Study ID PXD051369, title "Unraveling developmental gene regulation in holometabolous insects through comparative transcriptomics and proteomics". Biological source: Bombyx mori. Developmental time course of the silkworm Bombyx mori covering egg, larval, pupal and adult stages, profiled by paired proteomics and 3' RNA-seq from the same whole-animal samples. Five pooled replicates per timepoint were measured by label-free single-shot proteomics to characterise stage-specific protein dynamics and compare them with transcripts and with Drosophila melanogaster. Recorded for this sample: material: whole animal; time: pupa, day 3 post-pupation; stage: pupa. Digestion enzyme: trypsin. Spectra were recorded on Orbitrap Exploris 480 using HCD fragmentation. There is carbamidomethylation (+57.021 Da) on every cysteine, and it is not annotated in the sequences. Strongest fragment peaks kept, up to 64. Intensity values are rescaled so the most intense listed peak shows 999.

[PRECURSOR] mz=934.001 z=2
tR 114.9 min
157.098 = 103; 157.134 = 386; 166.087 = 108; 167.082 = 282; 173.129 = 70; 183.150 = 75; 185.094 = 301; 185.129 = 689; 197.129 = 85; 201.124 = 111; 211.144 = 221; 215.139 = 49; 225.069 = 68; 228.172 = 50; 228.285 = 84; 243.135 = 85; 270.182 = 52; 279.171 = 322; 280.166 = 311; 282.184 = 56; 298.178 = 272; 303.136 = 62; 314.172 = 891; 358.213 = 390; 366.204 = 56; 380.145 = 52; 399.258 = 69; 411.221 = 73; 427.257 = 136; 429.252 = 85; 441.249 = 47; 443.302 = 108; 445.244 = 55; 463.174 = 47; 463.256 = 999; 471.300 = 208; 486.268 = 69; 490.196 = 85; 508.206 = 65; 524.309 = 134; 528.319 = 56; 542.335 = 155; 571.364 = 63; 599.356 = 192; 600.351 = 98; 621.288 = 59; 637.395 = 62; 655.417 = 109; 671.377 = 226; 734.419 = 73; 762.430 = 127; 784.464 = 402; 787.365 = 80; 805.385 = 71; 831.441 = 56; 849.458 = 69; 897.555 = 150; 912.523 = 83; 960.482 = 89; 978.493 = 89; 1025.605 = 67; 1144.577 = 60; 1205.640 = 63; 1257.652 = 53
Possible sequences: {"ALEIPLFIGAYSEPSLF": "99%"}
Mods: none
Explained intensity: 73%
Cleavages seen: 12 of 16
Annotation:
157.098 int. PS-CO
157.134 a2
166.087 y1
167.082 int. PS-H2O
173.129 int. SL-CO
183.150 int. IP-CO
185.094 int. PS
185.129 b2
201.124 int. SL
211.144 int. IP
215.139 int. LE-CO
243.135 int. LE
279.171 y2
280.166 int. PSL-H2O
298.178 int. PSL
314.172 b3
358.213 int. PLF
366.204 y3
380.145 int. YSE
427.257 b4
445.244 y4-H2O
463.256 y4
471.300 int. IPLF
524.309 b5
528.319 int. PLFIG
599.356 int. PLFIGA
637.395 b6
784.464 b7
897.555 b8
1025.605 b10